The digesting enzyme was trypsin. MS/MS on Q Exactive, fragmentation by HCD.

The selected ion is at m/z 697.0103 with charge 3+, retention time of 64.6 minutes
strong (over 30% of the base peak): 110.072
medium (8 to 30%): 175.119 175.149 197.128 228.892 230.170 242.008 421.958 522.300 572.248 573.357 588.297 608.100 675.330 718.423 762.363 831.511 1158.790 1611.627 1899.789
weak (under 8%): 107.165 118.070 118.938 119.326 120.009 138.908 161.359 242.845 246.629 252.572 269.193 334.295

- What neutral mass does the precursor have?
  Result 2088.009 Da; calc: (m/z − 1.00728) × 3.

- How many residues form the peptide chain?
  Residues: 16.

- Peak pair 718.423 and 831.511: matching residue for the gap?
  It works out to 113.088, which fits leucine or isoleucine (L/I) (residue mass 113.084).

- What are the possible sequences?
  [TMT6plex]-GWDSSHEDDLPVYLAR
Conf.: 99%

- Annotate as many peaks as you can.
  175.119	y(1)
522.300	y(4)
718.423	y(6)
831.511	y(7)
588.297	b(3)
675.330	b(4)
762.363	b(5)
572.248	b(8)^2+
197.128	internal-PV
110.072	imm H
230.170	intact tag

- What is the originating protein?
  Dihydropyrimidinase like 3 (DPYSL3, A0A5F9DCV7), residues 7 to 22.

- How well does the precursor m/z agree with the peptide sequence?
  Taking 697.0111 as the calculated m/z, the error equals -1.2 ppm.

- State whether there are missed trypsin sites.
  Zero missed sites.

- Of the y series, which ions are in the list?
  y1, y4, y6 and y7.